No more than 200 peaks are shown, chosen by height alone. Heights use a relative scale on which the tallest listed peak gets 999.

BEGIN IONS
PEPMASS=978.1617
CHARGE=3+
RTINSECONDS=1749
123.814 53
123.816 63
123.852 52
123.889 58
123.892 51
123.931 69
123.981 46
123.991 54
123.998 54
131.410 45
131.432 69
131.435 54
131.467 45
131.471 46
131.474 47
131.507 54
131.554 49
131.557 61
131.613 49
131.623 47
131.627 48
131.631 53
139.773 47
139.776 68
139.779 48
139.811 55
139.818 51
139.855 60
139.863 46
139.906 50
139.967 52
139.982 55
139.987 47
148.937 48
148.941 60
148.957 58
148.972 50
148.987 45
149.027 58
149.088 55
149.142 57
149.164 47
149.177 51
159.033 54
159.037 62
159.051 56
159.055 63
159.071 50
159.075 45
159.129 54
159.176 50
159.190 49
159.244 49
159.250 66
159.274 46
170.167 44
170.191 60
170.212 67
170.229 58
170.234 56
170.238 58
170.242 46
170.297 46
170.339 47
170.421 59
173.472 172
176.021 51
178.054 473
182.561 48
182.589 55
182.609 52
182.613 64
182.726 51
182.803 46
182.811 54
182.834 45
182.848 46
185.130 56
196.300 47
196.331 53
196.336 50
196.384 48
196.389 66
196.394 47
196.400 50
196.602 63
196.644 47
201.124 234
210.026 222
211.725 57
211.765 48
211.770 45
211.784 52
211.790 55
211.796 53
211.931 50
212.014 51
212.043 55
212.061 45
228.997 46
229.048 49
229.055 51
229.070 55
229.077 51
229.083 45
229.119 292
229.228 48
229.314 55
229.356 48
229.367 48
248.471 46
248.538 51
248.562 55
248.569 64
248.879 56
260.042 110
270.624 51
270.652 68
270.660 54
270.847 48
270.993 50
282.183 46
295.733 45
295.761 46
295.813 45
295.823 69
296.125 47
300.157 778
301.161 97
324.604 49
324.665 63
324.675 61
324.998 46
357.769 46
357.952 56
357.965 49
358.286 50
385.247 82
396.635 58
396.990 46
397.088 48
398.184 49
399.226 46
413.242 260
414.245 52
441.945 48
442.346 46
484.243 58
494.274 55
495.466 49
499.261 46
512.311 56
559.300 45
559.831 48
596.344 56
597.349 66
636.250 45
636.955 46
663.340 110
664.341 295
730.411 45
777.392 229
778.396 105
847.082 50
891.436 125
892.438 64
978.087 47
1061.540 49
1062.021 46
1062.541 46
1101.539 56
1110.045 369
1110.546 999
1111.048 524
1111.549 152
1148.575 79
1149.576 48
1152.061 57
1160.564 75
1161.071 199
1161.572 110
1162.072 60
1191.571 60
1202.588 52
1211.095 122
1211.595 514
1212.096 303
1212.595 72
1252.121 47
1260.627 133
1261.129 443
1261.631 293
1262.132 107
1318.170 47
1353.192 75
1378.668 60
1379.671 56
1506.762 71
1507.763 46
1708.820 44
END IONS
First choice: DIAIVTTPGGWISDKTESGINPGEGYVR
Match confidence: 0.90
Mods: none; Formula: C129H202N34O44; Backbone bonds with an ion: 14 of 27; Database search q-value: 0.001; From protein: LL-diaminopimelate aminotransferase (dapC, Q1Q3U7); Species: Kuenenia stuttgartiensis; Precursor neutral mass: 2931.463 Da; Cleavage: one end was not made by the enzyme; Order not shown by the fragments: D1-I2, P8-I12, S13-D14, T16-E17, G19-I20, P22-E24, G25-R28
What each peak is:
300.16  b3
1211.60  b24-NH3^2+
1110.05  y21^2+
1212.10  b24-NH3^2+ M+1
229.12  b2
413.24  b4
201.12  a2
777.39  y7
1161.07  y22^2+ M+1
1260.63  y24^2+
891.44  y8
1211.10  y23^2+
1161.57  y22^2+ M+2
778.40  y7 M+1
301.16  b3 M+1
385.25  a4
1148.58  y11
1160.56  y22^2+
1212.60  b24-NH3^2+ M+2
1506.76  y14
892.44  y8 M+1
1378.67  y13
1162.07  y22^2+ M+3
1152.06  y22-NH3^2+
1379.67  y13 M+1
1101.54  y21-NH3^2+
512.31  b5
494.27  y4
414.25  b4 M+1
1202.59  y23-NH3^2+
398.18  PGGW internal
1061.54  y10
1149.58  y11 M+1
1252.12  y24-NH3^2+
1062.54  y10 M+1
399.23  VTTP internal
1507.76  y14 M+1
1708.82  y16

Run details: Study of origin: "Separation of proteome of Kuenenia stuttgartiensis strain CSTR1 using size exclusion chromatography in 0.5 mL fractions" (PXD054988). The analysed material came from Candidatus Kuenenia stuttgartensis. Experimental condition: run type: fraction series; strain: CSTR1; material: cell extract; extract: size exclusion fraction F17 (0.5 mL); fraction: F17. Enzymatic digestion was performed using trypsin. Note that the data were acquired on Orbitrap Fusion with HCD fragmentation.